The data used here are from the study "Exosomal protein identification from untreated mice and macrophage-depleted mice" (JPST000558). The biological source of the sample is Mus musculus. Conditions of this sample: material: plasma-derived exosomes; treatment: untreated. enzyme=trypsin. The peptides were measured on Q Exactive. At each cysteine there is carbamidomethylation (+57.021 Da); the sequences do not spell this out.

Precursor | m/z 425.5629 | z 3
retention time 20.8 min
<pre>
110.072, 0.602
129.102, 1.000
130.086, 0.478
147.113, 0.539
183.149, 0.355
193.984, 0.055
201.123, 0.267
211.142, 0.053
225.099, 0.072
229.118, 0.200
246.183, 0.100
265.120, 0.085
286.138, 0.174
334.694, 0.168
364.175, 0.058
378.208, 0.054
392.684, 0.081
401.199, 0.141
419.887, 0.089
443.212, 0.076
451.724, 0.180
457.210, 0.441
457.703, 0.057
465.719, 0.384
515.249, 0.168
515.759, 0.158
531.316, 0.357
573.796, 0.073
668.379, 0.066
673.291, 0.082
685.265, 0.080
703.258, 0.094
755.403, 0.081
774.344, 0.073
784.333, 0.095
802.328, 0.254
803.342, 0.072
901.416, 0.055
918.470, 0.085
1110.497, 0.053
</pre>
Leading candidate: KVEYSHGEVVK - confident, 99%
Elemental formula: C57H91N15O18
Theoretical neutral mass: 1273.6667 Da
Precursor error: +0.2 ppm
Intensity explained: 74%
Backbone bonds with an ion: 9 of 10
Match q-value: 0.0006
Source protein: Complement factor H (Cfh, P06909)
Residues: 645-655
Protein's organism: Mus musculus
Neutral mass: 1273.667 Da
Stretches of unproven order: V2-E3
Ion assignments: 110.07 imm. H; 129.10 y1-H2O; 130.09 y1-NH3; 147.11 y1; 201.12 internal-VE-CO; 211.14 b2-NH3; 225.10 internal-SH; 229.12 internal-VE; 246.18 y2; 334.69 y6²⁺; 364.18 b6-NH3²⁺; 378.21 y7²⁺; 392.68 b7-NH3²⁺; 401.20 b7²⁺; 419.89 precursor-NH3³⁺; 457.21 b8-NH3²⁺; 465.72 b8²⁺; 515.25 b9²⁺; 531.32 y5; 573.80 y10²⁺; 668.38 y6; 755.40 y7; 918.47 y8